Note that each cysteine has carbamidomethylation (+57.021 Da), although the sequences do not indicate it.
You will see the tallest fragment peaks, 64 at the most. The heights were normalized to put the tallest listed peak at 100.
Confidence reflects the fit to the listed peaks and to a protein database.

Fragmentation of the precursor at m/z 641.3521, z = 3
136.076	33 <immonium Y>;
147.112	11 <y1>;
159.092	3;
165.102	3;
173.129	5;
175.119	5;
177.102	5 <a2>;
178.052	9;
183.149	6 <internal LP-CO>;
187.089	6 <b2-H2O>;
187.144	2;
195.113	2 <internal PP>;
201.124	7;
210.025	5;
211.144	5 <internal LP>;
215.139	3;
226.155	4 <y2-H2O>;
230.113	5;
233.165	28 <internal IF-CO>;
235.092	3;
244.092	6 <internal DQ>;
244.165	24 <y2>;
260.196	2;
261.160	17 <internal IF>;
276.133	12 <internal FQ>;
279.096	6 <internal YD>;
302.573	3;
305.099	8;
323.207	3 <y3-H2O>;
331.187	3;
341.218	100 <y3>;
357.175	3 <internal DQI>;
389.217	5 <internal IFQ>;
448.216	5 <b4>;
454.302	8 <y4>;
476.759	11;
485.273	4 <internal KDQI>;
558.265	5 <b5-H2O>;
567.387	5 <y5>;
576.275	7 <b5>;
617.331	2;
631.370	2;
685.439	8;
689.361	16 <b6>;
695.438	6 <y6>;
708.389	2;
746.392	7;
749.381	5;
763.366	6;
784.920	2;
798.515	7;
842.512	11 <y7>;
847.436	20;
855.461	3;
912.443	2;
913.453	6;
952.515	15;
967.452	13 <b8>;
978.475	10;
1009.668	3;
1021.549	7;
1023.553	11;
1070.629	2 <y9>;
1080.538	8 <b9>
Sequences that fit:
  GFKDQIYDIFQLLPPK [0.99]
Elemental formula: C93H140N20O24; Intensity explained: 65%; Backbone bonds with an ion: 12 of 15; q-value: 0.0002; Neutral mass: 1921.034 Da; Order not shown by the fragments: G1-D4

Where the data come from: Proteolysis: trypsin. The mass spectrometer used for acquisition was Q Exactive HF.